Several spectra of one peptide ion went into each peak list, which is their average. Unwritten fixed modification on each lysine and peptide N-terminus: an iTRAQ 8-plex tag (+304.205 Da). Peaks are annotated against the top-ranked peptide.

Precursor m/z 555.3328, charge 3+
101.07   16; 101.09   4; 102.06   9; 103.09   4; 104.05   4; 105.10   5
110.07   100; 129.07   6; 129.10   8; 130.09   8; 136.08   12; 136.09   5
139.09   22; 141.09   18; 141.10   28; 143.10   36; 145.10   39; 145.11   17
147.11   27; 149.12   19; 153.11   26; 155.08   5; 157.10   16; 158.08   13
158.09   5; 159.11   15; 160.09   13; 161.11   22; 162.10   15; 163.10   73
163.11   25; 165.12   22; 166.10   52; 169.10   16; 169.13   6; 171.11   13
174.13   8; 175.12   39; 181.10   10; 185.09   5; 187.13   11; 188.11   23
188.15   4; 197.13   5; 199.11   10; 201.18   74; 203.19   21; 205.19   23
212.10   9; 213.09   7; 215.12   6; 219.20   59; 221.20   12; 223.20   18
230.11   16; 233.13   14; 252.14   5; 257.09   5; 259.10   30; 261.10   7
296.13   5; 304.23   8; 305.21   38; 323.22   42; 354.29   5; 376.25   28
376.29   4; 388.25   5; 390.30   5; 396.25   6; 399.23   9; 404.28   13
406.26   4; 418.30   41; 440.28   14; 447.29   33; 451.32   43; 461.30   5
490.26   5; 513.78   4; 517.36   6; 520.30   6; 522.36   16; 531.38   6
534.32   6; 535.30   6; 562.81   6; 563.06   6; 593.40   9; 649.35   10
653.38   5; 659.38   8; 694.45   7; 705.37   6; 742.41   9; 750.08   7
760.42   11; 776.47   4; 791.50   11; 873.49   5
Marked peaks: y1 at 451.32, y2 at 522.36, y3 at 593.40, y4 at 694.45, y5 at 791.50, y5^2+ at 396.25, b1 at 376.25, b2 at 447.29, b4 at 659.38, b5 at 760.42, b6 at 873.49, b5-H2O at 742.41, cleaved tag at 305.21
Candidate peptides:
1. AAPN[+0.9840]TIPTAAK [0.90]
Mods: deamidation on N4
Calculated monoisotopic mass: 1662.9766 Da
Share of listed intensity explained: 14%
Backbone bonds with an ion: 9 of 10
Source protein: Branched-chain-amino-acid aminotransferase (ilvE, P0AB80)
Residues: 150-160
Organism: Escherichia coli

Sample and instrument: The biological source of the sample is Escherichia coli. Fragmentation mode: HCD.